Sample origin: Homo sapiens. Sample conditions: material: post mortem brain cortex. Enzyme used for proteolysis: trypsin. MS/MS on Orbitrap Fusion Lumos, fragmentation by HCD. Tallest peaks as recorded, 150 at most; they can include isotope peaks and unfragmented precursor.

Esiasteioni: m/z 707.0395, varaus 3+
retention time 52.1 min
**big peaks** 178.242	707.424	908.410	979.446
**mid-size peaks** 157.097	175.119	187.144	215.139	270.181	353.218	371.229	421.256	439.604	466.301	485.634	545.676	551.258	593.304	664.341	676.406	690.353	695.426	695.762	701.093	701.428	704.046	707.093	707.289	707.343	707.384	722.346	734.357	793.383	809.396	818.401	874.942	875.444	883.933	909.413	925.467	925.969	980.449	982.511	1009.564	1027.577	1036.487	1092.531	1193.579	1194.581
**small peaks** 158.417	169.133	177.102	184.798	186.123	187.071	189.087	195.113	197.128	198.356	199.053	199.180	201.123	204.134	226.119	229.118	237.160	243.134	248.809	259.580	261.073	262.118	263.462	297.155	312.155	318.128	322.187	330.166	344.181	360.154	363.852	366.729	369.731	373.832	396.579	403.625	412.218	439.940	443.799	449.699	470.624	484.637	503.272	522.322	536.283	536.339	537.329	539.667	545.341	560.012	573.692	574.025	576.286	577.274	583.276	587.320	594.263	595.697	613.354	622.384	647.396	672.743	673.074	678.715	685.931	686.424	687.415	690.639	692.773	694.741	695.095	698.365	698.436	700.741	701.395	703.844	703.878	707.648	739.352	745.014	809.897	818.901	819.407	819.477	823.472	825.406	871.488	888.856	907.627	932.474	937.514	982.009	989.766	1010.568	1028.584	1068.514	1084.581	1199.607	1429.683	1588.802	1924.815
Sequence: [Carbamyl]-LITLEQGKTLADAEGDVFR
Certainty: very likely
Molecular formula: C92H151N25O32
Monoisotopic mass: 2118.0957 Da
Explained intensity: 36%
Bond coverage: 16 of 18
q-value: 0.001
Source protein: Methylmalonate-semialdehyde/malonate-semialdehyde dehydrogenase [acylating], mitochondrial (ALDH6A1, Q02252)
Protein's organism: Homo sapiens
Assigned peaks: 908.410 is y8 | 979.446 is y9 | 925.467 is y17²⁺ | 593.304 is y5 | 722.346 is y6 | 793.383 is y7 | 925.969 is y17²⁺ M+1 | 809.396 is y15-H2O²⁺ | 353.218 is b3-H2O | 421.256 is y3 | 1193.579 is y11 | 1027.577 is b9 | 875.444 is y16²⁺ M+1 | 371.229 is b3 | 175.119 is y1 | 1092.531 is y10 | 909.413 is y8 M+1 | 1194.581 is y11 M+1 | 818.401 is y15²⁺ | 982.511 is y18²⁺ M+1 | 270.181 is b2 | 874.942 is y16²⁺ | 466.301 is b4-H2O | 157.097 is b1 | 980.449 is y9 M+1 | 1009.564 is b9-H2O | 809.897 is y15-H2O²⁺ M+1 | 818.901 is y15²⁺ M+1 | 536.283 is y4 | 1028.584 is b9 M+1 | 1010.568 is b9-H2O M+1 | 613.354 is b5 | 819.407 is y15²⁺ M+2 | 982.009 is y18²⁺ | 322.187 is y2 | 344.181 is TLE internal | 297.155 is y5²⁺